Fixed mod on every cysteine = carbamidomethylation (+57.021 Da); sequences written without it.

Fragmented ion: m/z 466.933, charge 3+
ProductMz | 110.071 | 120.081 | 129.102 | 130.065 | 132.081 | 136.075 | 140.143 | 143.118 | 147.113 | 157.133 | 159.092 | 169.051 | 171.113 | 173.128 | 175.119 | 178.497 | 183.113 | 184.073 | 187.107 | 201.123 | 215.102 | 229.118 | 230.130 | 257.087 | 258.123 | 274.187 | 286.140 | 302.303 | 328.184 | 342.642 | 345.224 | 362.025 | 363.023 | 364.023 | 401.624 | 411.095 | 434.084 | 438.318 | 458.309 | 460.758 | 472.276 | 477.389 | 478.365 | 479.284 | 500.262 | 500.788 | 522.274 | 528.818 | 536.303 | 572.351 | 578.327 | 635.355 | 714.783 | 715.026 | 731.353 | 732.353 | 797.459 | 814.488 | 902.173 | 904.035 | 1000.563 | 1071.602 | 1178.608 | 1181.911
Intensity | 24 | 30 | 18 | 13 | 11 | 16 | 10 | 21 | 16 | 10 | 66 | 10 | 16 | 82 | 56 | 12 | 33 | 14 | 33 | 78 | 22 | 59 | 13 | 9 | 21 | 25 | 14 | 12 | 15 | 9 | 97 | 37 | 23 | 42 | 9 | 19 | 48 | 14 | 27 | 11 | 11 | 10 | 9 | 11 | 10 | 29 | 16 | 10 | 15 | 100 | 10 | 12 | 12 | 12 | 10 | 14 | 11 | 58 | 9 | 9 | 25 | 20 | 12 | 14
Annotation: 572.351 [y5]; 345.224 [y3]; 201.123 [a2]; 159.092 [imm. W]; 229.118 [b2]; 814.488 [y6]; 175.119 [y1]; 187.107 [int(DV-CO)]; 500.788 [y7 2+]; 458.309 [y4]; 1000.563 [y7]; 274.187 [y2]; 215.102 [int(DV)]; 258.123 [int(AW)]; 143.118 [int(VA-CO)]; 1071.602 [y8]; 171.113 [int(VA)]; 536.303 [y8 2+]; 328.184 [b3]; 286.140 [int(DVA)]; 230.130 [int(AW-CO)]; 797.459 [y6-NH3]; 500.262 [int(AWK(+114.04))]
Assignment: LDVAWK(+114.04)NLAVR [0.99]
PTMs: a diglycine remnant of ubiquitin on K6
Elemental formula: C63H103N19O17
Calculated monoisotopic mass: 1397.7779 Da
Explained intensity: 54%
Protein match: Abc transporter (A0A0F7SPL0)
Location: 141-151
Organism: Phaffia rhodozyma
Order not shown by the fragments: L1-D2

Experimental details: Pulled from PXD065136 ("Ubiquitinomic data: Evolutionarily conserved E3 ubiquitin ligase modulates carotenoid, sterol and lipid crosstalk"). The sample was obtained from Phaffia rhodozyma. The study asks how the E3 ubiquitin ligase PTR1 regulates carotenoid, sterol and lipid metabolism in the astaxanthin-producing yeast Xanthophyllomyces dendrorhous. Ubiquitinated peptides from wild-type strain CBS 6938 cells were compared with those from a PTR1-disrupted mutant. Conditions of this sample: strain: CBS 6938; genotype: wild type; material: cells; time: 12 h culture; extract: K-ε-GG ubiquitin remnant peptide enrichment. Digestion of the proteins employed trypsin. Fragment spectra were generated by HCD and measured on Q Exactive HF-X.